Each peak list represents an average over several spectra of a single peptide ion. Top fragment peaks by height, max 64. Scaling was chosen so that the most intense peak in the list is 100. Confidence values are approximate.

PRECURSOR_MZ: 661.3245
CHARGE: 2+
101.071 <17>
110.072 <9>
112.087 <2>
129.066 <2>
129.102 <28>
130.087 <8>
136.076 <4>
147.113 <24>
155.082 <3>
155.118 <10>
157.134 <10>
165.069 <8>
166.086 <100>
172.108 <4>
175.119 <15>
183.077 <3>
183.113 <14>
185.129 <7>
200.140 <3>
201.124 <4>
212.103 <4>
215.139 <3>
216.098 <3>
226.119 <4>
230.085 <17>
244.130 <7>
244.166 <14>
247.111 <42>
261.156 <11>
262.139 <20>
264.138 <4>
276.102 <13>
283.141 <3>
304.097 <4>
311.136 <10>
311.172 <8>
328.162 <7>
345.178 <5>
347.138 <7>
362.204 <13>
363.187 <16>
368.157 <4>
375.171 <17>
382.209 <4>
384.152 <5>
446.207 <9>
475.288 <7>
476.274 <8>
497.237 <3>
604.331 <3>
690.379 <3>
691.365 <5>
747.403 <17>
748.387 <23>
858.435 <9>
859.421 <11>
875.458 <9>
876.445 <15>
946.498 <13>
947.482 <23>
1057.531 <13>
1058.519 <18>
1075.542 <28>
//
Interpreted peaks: 101.071 (Imm-Q) | 129.102 (y1-H2O) | 130.087 (y1-NH3) | 147.113 (y1) | 183.113 (b2-CH4SO) | 215.139 (int(LT)) | 216.098 (int(SQ)) | 244.130 (y2-H2O) | 247.111 (b2) | 262.139 (y2) | 276.102 (int(M[Oxidation]Q)) | 311.172 (b3-CH4SO) | 328.162 (int(QAQ)) | 345.178 (y3-H2O) | 347.138 (int(M[Oxidation]QA)) | 363.187 (y3) | 375.171 (b3) | 382.209 (b4-CH4SO) | 446.207 (b4) | 476.274 (y4) | 604.331 (y5) | 691.365 (y6) | 748.387 (y7) | 858.435 (y8-H2O) | 859.421 (y8-NH3) | 876.445 (y8) | 947.482 (y9) | 1057.531 (y10-H2O) | 1058.519 (y10-NH3) | 1075.542 (y10)
First choice: VM[Oxidation]QAQGSQLTN[Deamidated]K
Estimated confidence: confident
Molecular formula: C53H92N16O21S
Calculated mass: 1320.6344 Da
Bonds covered: 10 of 11
From protein: Serine hydroxymethyltransferase (glyA, P0A825)
Protein's organism: Escherichia coli
Stretches of unproven order: V1-M2

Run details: The biological material was derived from Escherichia coli. Dissociation method: HCD.